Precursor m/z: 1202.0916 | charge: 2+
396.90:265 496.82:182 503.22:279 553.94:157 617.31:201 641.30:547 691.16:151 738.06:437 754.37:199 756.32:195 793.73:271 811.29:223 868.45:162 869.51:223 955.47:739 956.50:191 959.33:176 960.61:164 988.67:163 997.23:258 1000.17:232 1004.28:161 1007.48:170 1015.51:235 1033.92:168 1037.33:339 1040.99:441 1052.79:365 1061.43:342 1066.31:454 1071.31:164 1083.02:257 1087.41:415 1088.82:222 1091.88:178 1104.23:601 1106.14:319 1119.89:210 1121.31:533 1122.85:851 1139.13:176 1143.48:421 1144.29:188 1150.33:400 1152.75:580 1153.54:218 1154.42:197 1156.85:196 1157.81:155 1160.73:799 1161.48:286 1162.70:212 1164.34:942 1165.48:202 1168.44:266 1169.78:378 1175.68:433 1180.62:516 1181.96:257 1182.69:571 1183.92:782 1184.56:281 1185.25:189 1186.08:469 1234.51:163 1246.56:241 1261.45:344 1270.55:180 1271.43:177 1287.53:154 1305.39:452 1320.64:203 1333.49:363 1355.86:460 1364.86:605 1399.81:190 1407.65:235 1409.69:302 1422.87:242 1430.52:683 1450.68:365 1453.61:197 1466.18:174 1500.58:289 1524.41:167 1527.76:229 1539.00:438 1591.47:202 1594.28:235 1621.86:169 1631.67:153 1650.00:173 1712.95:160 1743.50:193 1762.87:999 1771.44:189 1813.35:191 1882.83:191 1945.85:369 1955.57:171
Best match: EVWVFDIDETTLSNLPYYAK (strong, 90%)
Monoisotopic mass: 2402.1682 Da
Error: +0.2 ppm
Matched intensity: 14%
Backbone bonds with an ion: 7 of 19
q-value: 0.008
Fragment annotation: 1762.87 = b15, 955.47 = y8, 641.30 = y5, 1169.78 = y10, 754.37 = y6, 956.50 = y8 M+1, 1399.81 = y12, 1270.55 = y11, 1271.43 = y11 M+1, 1234.51 = b10, 868.45 = y7, 1004.28 = b8, 1631.67 = b14-H2O

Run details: Proteolysis was carried out with trypsin. Ion dissociation was performed by CID. MS2 resolution: low (0.5 m/z tolerance).